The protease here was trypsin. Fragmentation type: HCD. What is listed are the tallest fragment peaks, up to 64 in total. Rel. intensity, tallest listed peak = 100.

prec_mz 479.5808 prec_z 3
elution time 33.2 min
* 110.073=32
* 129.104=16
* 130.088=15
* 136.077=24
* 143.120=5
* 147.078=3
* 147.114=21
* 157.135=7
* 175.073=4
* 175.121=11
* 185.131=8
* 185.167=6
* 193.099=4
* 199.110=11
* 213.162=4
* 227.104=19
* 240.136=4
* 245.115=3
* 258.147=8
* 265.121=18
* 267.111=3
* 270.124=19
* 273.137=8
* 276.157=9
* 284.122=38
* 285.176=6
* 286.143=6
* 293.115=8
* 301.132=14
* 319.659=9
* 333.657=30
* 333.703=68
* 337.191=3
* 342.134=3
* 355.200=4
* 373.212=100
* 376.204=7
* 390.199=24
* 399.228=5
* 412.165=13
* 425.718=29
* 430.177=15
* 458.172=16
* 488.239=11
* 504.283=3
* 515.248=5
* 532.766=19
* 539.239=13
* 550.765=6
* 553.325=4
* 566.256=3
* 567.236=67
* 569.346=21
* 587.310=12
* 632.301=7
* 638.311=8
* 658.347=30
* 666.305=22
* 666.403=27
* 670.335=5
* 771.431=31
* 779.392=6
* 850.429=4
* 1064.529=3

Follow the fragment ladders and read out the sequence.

The precursor ion at m/z 479.5808 carries charge 3+, so its neutral mass is 1435.721 Da.

Reading from the C-terminal end, the y series starts at water plus a proton (19.018):
y1 147.114: +128.096 = K
y2 276.157: +129.043 = E
y3 373.212: +97.055 = P
y4 488.239: +115.027 = D
y5 587.310: +99.071 = V
y6 658.347: +71.037 = A
y7 771.431: +113.084 = L/I
MH+ exceeds the last y ion by 665.30, corresponding to a gap of unknown composition

b ladder, read from the N-terminal end, beginning with a proton (1.007):
b2 301.132: +300.125 = perhaps H + Y, or N + W (order unknown)
b3 430.177: +129.045 = a mass that would fit E
b4 567.236: +137.059 = H
b5 666.305: +99.069 = V
b6 779.392: +113.087 = L/I
b7 850.429: +71.037 = A
b9 1064.529: +214.100 = perhaps D + V (order unknown)
Remainder from the last b ion to MH+ minus water: 354.19 = a gap of unknown composition

So far the sequence reads (300.125 Da)(129.045 Da)HVLAVDPEK, with masses in place of the unread parts. I and L are not distinguished.

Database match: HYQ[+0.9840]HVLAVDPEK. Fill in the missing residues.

300.125 Da is HY, whose residues add up to 300.122.
129.045 Da is Q[+0.9840], whose residues add up to 129.043.
Peptide mass: 1435.710 Da (calculated).

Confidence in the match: very high
Fragment annotation: 147.114 is y1, 276.157 is y2, 373.212 is y3, 488.239 is y4, 587.310 is y5, 658.347 is y6, 771.431 is y7, 504.283 is y9²⁺, 301.132 is b2, 430.177 is b3, 567.236 is b4, 284.122 is b4²⁺, 666.305 is b5, 333.657 is b5²⁺, 779.392 is b6, 390.199 is b6²⁺, 850.429 is b7, 425.718 is b7²⁺, 1064.529 is b9, 532.766 is b9²⁺, 129.104 is y1-H2O, 130.088 is y1-NH3, 258.147 is y2-H2O, 355.200 is y3-H2O, 412.165 is b3-H2O, 273.137 is a2, 539.239 is a4, 638.311 is a5, 157.135 is internal-LA-CO, 185.131 is internal-LA, 185.167 is internal-VL-CO, 199.110 is internal-PE-CO, 213.162 is internal-VL, 227.104 is internal-PE, 265.121 is internal-YQ[+0.9840]-CO, 267.111 is internal-Q[+0.9840]H, 286.143 is internal-AVD, 293.115 is internal-YQ[+0.9840], 342.134 is internal-DPE, 399.228 is internal-LAVD, 110.073 is imm H, 136.077 is imm Y